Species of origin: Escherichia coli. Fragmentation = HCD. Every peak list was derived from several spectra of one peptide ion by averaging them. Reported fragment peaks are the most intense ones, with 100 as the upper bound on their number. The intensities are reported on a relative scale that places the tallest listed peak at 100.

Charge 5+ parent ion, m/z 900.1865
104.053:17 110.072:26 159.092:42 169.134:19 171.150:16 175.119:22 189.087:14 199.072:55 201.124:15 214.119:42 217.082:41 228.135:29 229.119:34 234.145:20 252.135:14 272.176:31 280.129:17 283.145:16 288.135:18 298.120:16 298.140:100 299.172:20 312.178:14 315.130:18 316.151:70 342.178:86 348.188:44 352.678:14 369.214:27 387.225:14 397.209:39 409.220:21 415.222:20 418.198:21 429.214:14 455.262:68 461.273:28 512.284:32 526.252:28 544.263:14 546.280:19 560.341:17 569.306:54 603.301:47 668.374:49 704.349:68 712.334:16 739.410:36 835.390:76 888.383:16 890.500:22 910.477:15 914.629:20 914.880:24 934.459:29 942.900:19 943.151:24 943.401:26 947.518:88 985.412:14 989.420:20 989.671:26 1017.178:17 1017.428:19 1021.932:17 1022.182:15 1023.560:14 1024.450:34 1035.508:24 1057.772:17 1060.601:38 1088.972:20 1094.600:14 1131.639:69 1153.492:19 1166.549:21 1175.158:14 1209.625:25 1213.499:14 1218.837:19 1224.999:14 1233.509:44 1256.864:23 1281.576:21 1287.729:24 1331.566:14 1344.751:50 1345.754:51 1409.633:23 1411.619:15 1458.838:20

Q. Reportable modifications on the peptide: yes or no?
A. Modified: yes (carbamidomethylation on C15, carbamidomethylation on C18 and carbamidomethylation on C24).

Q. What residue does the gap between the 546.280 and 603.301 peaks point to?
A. The step is 57.021; glycine (G) has residue mass 57.021 and matches it.

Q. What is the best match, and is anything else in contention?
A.
- ESVVEWLMTNHPHDC[Carbamidomethyl]PVC[Carbamidomethyl]EEGGNC[Carbamidomethyl]HLQDMTVMTGHSFR - 99%

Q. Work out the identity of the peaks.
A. 104.053 -> M immonium, 110.072 -> H immonium, 159.092 -> W immonium, 175.119 -> y1, 189.087 -> a2, 199.072 -> b2-H2O, 201.124 -> internal TV, 217.082 -> b2, 229.119 -> internal VE, 298.140 -> b3-H2O, 316.151 -> b3, 352.678 -> y6++, 387.225 -> a4, 397.209 -> b4-H2O, 409.220 -> y3, 415.222 -> b4, 418.198 -> y7++, 429.214 -> internal EWL, 526.252 -> b5-H2O, 544.263 -> b5, 546.280 -> y4, 603.301 -> y5, 704.349 -> y6, 712.334 -> b12++, 835.390 -> y7, 934.459 -> y8, 1024.450 -> y18++, 1035.508 -> y9, 1057.772 -> y27+++, 1088.972 -> y19++, 1153.492 -> y20++, 1166.549 -> y10, 1175.158 -> y30+++, 1218.837 -> y31+++, 1224.999 -> y21-NH3++, 1233.509 -> y21++, 1281.576 -> y11, 1331.566 -> y23++, 1409.633 -> y12

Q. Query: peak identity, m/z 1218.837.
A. It is y31+++ at m/z 1218.837: the last 31 residues (MTNHPHDCPVCEEGGNCHLQDMTVMTGHSFR), charge 3+.